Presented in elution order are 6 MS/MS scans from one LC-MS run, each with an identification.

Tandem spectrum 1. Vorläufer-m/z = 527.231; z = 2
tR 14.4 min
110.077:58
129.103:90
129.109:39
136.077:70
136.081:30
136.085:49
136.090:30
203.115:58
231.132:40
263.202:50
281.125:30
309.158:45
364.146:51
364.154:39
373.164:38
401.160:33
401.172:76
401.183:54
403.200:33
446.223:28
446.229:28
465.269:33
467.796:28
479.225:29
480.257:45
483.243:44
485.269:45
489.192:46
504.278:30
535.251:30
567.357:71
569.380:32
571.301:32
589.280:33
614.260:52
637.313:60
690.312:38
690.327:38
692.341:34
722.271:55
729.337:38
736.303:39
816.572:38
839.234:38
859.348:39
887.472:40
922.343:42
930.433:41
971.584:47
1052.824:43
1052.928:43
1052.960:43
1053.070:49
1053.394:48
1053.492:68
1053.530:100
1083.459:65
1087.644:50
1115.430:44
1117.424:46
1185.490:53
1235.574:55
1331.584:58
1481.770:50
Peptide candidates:
1) AEYPM(ox)QGEL (prob. 90%)
Peak assignments:
136.077  Imm-Y
922.343  b8
736.303  b6
364.154  b3
690.312  y6
446.223  y4

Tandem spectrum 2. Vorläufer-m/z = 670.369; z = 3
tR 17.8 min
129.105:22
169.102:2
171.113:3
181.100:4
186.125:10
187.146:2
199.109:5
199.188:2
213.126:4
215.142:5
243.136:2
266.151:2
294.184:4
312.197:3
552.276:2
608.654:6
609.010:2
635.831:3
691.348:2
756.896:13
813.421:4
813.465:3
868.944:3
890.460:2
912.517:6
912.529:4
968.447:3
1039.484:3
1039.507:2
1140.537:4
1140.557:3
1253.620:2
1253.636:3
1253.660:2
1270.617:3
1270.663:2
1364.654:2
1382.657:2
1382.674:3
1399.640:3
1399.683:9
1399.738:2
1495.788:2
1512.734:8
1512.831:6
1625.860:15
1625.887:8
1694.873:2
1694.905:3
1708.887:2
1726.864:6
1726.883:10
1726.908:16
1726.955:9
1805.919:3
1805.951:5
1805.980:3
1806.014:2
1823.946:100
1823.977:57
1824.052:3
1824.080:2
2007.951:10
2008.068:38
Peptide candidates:
1) GKPTIIEITAYNRRTFE (prob. 90%)
Peak assignments:
1823.977  y15
1726.908  y14
1625.860  y13
756.896  y12^2
186.125  b2
1399.683  y11
1805.951  y15-18
1140.537  y9-17
813.421  y13^2
968.447  y7-17
1382.674  y11-17
635.831  y10^2
1270.663  y10
1708.887  y14-18
1039.507  y8-17
1253.620  y10-17
691.348  y5-17
552.276  y4
266.151  b3-17

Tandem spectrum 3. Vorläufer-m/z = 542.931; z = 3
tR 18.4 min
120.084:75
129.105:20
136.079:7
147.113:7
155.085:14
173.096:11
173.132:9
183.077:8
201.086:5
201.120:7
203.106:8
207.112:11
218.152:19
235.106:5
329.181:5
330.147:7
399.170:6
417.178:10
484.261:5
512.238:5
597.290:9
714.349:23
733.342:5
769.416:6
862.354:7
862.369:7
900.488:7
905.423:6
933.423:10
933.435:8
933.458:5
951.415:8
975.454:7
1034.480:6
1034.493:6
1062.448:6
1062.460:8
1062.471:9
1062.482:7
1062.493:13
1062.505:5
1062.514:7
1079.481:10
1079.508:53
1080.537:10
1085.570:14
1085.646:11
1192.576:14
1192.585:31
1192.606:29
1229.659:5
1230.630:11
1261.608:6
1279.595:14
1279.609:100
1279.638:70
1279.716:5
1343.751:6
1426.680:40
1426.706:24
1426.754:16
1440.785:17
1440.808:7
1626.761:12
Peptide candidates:
1) EAFSINFRDAEEAK (prob. 90%)
Peak assignments:
120.084  Imm-F
1279.638  y11
1079.508  y9
1192.606  y10
1426.706  y12
218.152  y2
173.096  a2
417.178  b4-18
183.077  b2-18
330.147  b3-18
1062.482  y9-17
147.113  y1
1261.608  y11-18
1062.505  b9-18
329.181  y3-18
201.086  b2

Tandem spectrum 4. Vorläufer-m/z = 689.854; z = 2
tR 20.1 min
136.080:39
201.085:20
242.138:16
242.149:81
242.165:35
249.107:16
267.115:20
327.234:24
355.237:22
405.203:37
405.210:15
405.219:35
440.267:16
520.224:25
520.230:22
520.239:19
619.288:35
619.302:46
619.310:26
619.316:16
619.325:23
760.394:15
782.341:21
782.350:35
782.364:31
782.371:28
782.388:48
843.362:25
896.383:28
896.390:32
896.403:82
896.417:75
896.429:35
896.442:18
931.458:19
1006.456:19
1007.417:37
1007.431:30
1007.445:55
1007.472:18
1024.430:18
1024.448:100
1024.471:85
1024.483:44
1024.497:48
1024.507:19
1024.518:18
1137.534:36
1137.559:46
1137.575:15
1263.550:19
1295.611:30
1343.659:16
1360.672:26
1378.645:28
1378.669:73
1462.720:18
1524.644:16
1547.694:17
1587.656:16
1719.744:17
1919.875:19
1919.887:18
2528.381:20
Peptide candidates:
1) AGLLQNYVDRTE (prob. 99%)
Peak assignments:
1024.471  y8
242.149  b3
896.417  y7
1007.445  y8-17
1137.559  y9
619.302  y5
782.371  y6
355.237  b4
520.239  y4
1006.456  y8-18
249.107  y2
405.210  y3
760.394  b7

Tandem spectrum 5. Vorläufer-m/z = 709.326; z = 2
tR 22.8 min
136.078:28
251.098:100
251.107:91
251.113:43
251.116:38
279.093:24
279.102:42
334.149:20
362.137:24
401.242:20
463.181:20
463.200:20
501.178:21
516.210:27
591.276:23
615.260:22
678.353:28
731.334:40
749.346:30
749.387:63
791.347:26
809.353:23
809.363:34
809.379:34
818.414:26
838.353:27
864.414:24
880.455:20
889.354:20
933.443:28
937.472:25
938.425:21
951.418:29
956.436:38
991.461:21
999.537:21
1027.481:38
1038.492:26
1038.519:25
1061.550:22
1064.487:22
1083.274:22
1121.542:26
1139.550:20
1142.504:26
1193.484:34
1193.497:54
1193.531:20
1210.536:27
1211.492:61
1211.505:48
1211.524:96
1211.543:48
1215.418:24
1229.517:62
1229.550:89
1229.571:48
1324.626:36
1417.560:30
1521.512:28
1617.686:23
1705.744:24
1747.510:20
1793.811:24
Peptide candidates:
1) DYTTAKEFADSLG (prob. 99%)
Peak assignments:
1211.524  b11-18
251.107  a2
1229.517  b11
279.102  b2
1027.481  b9
956.436  b8
1324.626  b12-18
809.363  b7
136.078  Imm-Y
1142.504  b10
1121.542  y11-18
791.347  b7-18
1038.519  y10
937.472  y9
362.137  b3-18
591.276  y6-18
615.260  b11^2
938.425  b8-18
1139.550  y11
463.181  b4-18

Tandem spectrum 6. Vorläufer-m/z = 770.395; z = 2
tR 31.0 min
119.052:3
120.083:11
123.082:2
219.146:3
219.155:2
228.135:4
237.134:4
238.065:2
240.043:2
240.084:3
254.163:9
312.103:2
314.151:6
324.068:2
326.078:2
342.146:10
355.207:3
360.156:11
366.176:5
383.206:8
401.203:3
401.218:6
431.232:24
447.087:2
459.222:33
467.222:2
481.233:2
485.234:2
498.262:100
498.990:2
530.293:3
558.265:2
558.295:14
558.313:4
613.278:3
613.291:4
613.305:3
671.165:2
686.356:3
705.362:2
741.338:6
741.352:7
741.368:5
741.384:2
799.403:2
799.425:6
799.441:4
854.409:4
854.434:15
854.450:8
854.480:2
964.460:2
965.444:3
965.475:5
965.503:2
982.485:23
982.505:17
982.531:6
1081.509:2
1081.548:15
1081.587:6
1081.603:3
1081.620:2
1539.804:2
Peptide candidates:
1) (pyro)-QTFVVQLQDPREP (prob. 99%)
Peak assignments:
498.262  y4
459.222  b4
431.232  a4
982.505  y8
854.434  y7
1081.548  y9
558.295  b5
360.156  b3
120.083  Imm-F
342.146  b3-18
254.163  internal PR
383.206  y3-18
741.352  y6
401.218  y3
965.475  y8-17
613.291  y5
799.441  b7
228.135  internal VQ
686.356  b6
485.234  internal QLQD
481.233  y4-17

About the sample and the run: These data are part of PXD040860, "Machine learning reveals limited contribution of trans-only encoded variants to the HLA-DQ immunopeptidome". organism=Homo sapiens. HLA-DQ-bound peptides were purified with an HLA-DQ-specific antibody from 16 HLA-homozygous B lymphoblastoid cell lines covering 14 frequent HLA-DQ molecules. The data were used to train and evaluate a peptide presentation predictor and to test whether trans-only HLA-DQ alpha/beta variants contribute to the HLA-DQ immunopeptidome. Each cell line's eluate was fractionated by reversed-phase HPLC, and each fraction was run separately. Prep note: protease digestion skipped. Data acquired on TripleTOF 5600.